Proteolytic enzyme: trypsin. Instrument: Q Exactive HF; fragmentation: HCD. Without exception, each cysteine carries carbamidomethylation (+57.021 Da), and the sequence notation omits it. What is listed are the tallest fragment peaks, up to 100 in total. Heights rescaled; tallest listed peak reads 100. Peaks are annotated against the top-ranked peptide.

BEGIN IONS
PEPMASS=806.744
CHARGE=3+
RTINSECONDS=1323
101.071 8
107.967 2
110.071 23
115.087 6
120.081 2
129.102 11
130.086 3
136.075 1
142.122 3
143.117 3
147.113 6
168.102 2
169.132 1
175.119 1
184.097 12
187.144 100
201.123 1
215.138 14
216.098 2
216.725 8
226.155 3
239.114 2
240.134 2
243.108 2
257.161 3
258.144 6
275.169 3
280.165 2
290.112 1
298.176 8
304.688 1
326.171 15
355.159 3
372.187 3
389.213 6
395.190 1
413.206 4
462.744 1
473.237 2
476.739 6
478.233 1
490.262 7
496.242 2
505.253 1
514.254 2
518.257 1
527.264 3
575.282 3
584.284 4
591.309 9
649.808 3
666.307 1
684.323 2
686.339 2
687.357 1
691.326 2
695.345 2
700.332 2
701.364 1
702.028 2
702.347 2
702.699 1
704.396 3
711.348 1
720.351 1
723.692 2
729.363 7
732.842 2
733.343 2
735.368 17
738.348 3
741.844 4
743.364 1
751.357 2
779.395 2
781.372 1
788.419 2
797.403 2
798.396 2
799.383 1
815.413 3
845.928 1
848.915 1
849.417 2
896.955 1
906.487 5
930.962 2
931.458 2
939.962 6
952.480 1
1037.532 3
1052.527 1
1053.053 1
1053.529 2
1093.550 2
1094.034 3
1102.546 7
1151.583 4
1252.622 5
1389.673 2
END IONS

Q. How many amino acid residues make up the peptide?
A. Peptide length = 21 residues.

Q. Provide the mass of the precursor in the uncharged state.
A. Neutral mass: 2417.210 Da; formula: (m/z − 1.00728) × 3.

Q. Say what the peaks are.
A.
147.11 y1
275.17 y2
389.21 y3
490.26 y4
591.31 y5
704.40 y6
906.49 y8
1037.53 y9
1151.58 y10
1252.62 y11
1389.67 y12
695.35 y12(2+)
845.93 y15(2+)
939.96 y17(2+)
1102.55 y19(2+)
735.37 y19(3+)
215.14 b2
815.41 b7
129.10 y1-H2O
130.09 y1-NH3
257.16 y2-H2O
258.14 y2-NH3
372.19 y3-NH3
473.24 y4-NH3
687.36 y6-NH3
788.42 y7-NH3
686.34 y12-H2O(2+)
743.36 y13-NH3(2+)
930.96 y17-H2O(2+)
931.46 y17-NH3(2+)
1093.55 y19-H2O(2+)
1094.03 y19-NH3(2+)
711.35 b6-NH3
797.40 b7-H2O
798.40 b7-NH3
848.92 b15-H2O(2+)
187.14 a2
216.10 int. TN
239.11 int. HT
243.11 int. NQ
298.18 int. PK[Succinyl]-CO
326.17 int. PK[Succinyl]
395.19 int. PK[Succinyl]S-H2O
413.21 int. PK[Succinyl]S
514.25 int. PK[Succinyl]ST
101.07 Q immonium
110.07 H immonium
849.42 b15-H2O(2+) 13C

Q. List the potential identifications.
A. TIPK[Succinyl]STSTLHTNMTTLTTNQK - confident